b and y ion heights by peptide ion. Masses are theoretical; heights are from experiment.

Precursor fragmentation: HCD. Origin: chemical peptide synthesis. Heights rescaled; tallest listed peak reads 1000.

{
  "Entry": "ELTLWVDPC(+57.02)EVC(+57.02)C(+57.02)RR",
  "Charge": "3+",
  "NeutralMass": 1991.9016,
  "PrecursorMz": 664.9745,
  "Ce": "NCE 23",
  "mz_array": [175.1190,243.1339,246.1290,344.1816,375.6785,457.2657,568.7415,626.2550,643.3450,675.7892,768.8289,825.3709,875.8947],
  "intensity_array": [8,80,5,92,4,23,411,196,26,664,1000,220,374],
  "ann": ["y1","b2","y3^2","b3","y5^2","b4","y8^2","y9^2","b5","y10^2","y11^2","y12^2","y13^2"]
}

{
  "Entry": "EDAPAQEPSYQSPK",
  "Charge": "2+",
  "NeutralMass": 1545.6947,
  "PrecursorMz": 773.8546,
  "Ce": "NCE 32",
  "mz_array": [147.1128,244.1656,245.0768,316.1139,331.1976,403.7058,413.1667,459.2562,484.2038,532.2563,612.2624,616.3013,622.3195,651.8199,709.3515,741.3050,806.4043,935.4469,1063.5055,1134.5426,1231.5953],
  "intensity_array": [80,163,176,60,188,67,39,68,33,12,64,458,61,70,44,85,1000,296,176,184,188],
  "ann": ["y1","y2","b2","b3","y3","y7^2","b4","y4","b5","y9^2","b6","y11^2","y5","y12^2","y6","b7","y7","y8","y9","y10","y11"]
}

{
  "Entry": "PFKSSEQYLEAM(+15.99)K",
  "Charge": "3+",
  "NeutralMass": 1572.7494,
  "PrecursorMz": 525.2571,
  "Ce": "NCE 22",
  "mz_array": [147.1128,245.1284,274.1474,294.1482,304.1596,338.6687,365.1853,373.2234,385.6913,402.6980,449.7206,460.2554,484.2296,494.2279,514.2419,540.7717,547.2875,601.2739,605.2930,607.3120,640.8115,665.3214,676.3301,714.3292,738.8556,770.3753,804.3887,898.4339,967.4520,1080.5360,1201.5405],
  "intensity_array": [138,119,11,72,186,146,332,60,289,570,127,25,772,918,48,337,28,10,169,1000,94,412,125,68,619,560,184,74,120,12,20],
  "ann": ["y1","b2","b5^2","y2","y5^2","b6^2","y3","b3","y6^2","b7^2","y7^2","b4","b8^2","y4","y8^2","b9^2","b5","y10^2","b10^2","y5","b11^2","y11^2","b6","b12^2","y12^2","y6","b7","y7","b8","b9","y10"]
}

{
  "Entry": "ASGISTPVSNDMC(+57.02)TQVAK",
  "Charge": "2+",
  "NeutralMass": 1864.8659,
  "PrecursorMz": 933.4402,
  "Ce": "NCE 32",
  "mz_array": [147.1128,159.0764,216.0979,218.1499,317.2183,329.1819,416.2140,445.2769,517.2617,546.3246,577.2524,626.7867,675.3130,706.3552,713.3828,725.8369,837.3958,952.4227,1066.4656,1153.4977,1252.5660,1320.5559,1349.6188,1450.6665,1537.6985],
  "intensity_array": [50,28,89,114,70,149,40,54,41,101,3,3,283,117,8,61,148,88,118,408,90,9,1000,104,190],
  "ann": ["y1","b2","b3","y2","y3","b4","b5","y4","b6","y5","y10^2","y11^2","y12^2","y6","b8","y13^2","y7","y8","y9","y10","y11","b13","y12","y13","y14"]
}

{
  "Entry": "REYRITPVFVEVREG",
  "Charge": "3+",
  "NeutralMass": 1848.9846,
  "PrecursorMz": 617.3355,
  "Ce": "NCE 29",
  "mz_array": [205.0819,286.1510,303.1613,361.1830,410.2272,460.2514,508.2878,516.2797,581.8220,589.2940,631.3562,688.3624,695.8775,701.3961,745.4117,782.9277,835.4308,847.4490,1031.5520],
  "intensity_array": [58,51,117,42,106,583,78,86,116,172,96,114,1000,73,98,132,262,75,135],
  "ann": ["y2","b2","b4^2","y3","b6^2","y4","b8^2","y9^2","b9^2","y5","b10^2","y6","b11^2","y12^2","b12^2","y13^2","y7","y14^2","y9"]
}

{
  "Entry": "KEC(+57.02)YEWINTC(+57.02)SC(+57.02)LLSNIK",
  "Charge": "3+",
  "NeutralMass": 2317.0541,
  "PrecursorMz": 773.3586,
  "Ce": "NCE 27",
  "mz_array": [147.1128,260.1969,374.2398,418.1755,448.6840,461.2718,467.7549,574.3559,598.2941,612.7713,655.3156,687.4399,710.2814,711.8576,847.4706,896.3607,934.5026,1009.4448,1094.5333,1123.4877,1195.5809,1309.6239],
  "intensity_array": [517,265,215,106,160,761,94,657,120,220,125,589,629,101,560,1000,710,868,477,240,376,388],
  "ann": ["y1","y2","y3","b3","b6^2","y4","y8^2","y5","y10^2","b9^2","y11^2","y6","b5","y12^2","y7","b6","y8","b7","y9","b8","y10","y11"]
}

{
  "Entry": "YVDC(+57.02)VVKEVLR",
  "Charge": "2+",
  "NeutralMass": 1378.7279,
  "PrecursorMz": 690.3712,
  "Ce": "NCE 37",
  "mz_array": [175.1190,263.1390,288.2030,322.7081,372.2423,378.1660,387.2714,421.7766,497.2391,501.7919,516.3140,538.1966,559.3054,608.8395,637.2650,644.4090,736.3334,743.4774,842.5458,993.4710,1002.5765,1092.5394,1117.6034,1216.6719],
  "intensity_array": [386,390,94,29,30,265,276,34,2,269,344,89,302,140,31,711,9,1000,374,18,375,9,881,68],
  "ann": ["y1","b2","y2","y5^2","y6^2","b3","y3","y7^2","b8^2","y8^2","y4","b4","y9^2","y10^2","b5","y5","b6","y6","y7","b8","y8","b9","y9","y10"]
}